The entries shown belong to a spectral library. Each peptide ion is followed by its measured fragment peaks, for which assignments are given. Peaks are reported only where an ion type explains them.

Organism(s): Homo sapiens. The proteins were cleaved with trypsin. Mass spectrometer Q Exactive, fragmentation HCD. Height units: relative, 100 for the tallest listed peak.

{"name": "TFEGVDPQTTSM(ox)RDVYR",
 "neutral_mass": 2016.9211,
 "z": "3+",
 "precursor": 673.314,
 "mz_values": [101.071,102.055,120.081,175.119,187.071,221.128,226.118,231.113,249.123,268.129,277.118,334.140,360.155,378.166,401.167,435.187,437.250,572.772,636.802,653.329,676.324,676.820,685.328,710.842,742.842,760.380,788.887,792.379,820.887,853.409,876.402,885.408,1127.508],
 "intensity_values": [6,2,15,8,2,100,3,1,28,2,3,2,1,3,1,2,9,2,1,78,4,5,75,7,9,2,20,4,23,29,7,28,1],
 "annotation": ["Q immonium","E immonium","F immonium","y_1","int(EG)","a_2","int(PQ)","b_2-H2O","b_2","y_4-NH3++","int(FE)","int(FEG)","b_3-H2O","b_3","int(EGVD)","b_4","y_3","y_9++","y_10++","y_11-CH4SO++","y_11-H2O++","y_11-NH3++","y_11++","y_12-CH4SO++","y_12++","y_13-CH4SO++","y_14-CH4SO++","y_13++","y_14++","y_15-CH4SO++","y_15-H2O++","y_15++","y_9-NH3"]}
Chance of being right: 99%

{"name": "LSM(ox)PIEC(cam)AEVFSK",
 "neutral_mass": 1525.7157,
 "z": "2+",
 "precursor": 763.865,
 "mz_values": [120.081,129.102,130.086,147.112,173.128,183.149,201.123,211.144,216.134,234.145,235.074,245.095,284.160,330.148,340.187,348.158,358.179,361.117,381.213,445.210,460.186,480.281,490.158,500.217,571.257,590.288,609.325,631.806,654.799,663.805,680.360,700.294,731.864,840.390,951.422,969.432,983.447,1082.516,1161.557,1179.569,1229.583],
 "intensity_values": [7,8,3,6,3,12,7,5,3,12,5,3,2,8,6,6,4,4,15,3,3,9,3,3,4,21,5,13,3,9,8,16,13,18,5,36,2,13,4,100,2],
 "annotation": ["F immonium","y_1-H2O","y_1-NH3","y_1","a_2","int(PI-CO)","b_2","int(PI)","y_2-H2O","y_2","int(SM(ox))","int(M(ox)P)","b_3-CH4SO","b_3-H2O","int(PIE)","b_3","int(M(ox)PI)","int(EC(cam)A)","y_3","b_4","int(C(cam)AEV)","y_4","int(EC(cam)AE)","int(PIEC(cam))","int(PIEC(cam)A)","y_10++","y_5","y_11-CH4SO++","y_11-H2O++","y_11++","y_6","int(PIEC(cam)AE)","parent-CH4SO++","y_7","y_8-H2O","y_8","b_9-CH4SO","y_9","y_10-H2O","y_10","b_11-CH4SO"]}
Chance of being right: 99%